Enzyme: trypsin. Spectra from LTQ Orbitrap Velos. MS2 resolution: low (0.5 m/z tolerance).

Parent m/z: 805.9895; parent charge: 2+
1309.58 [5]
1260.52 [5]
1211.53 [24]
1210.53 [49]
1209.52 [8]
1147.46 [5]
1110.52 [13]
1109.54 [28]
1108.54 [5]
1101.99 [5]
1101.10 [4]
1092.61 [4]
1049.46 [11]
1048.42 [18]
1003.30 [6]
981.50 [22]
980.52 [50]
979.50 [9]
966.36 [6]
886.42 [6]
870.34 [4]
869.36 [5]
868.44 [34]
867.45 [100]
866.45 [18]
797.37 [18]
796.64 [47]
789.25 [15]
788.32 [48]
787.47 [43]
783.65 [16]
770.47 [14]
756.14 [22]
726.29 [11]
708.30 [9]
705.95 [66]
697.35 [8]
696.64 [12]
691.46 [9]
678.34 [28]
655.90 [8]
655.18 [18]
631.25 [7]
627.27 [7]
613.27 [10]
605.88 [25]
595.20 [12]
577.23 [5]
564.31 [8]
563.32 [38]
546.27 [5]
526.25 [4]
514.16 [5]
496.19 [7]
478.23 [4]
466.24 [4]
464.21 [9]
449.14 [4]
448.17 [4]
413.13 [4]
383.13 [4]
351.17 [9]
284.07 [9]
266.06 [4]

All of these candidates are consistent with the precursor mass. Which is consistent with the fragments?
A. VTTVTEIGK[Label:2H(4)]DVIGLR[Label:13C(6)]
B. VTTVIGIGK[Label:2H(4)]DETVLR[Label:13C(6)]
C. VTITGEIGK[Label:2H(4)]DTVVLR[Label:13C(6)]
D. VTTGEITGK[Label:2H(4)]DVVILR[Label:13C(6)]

It's A: VTTVTEIGK[Label:2H(4)]DVIGLR[Label:13C(6)].

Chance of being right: 99%
Peak assignments: 351.17 y_3; 464.21 y_4; 563.32 y_5; 678.34 y_6; 867.45 y_8; 980.52 y_9; 1109.54 y_10; 1210.53 y_11; 605.88 y_11^2; 1309.58 y_12; 705.95 y_13^2; 631.25 b_6; 1048.42 b_10; 1147.46 b_11; 1260.52 b_12; 1092.61 y_10-17; 284.07 b_3-18; 383.13 b_4-18; 613.27 b_6-18; 726.29 b_7-18; 796.64 precursor-18^2; 564.31 y_5 isotope; 868.44 y_8 isotope; 981.50 y_9 isotope; 1049.46 b_10 isotope; 1110.52 y_10 isotope; 1211.53 y_11 isotope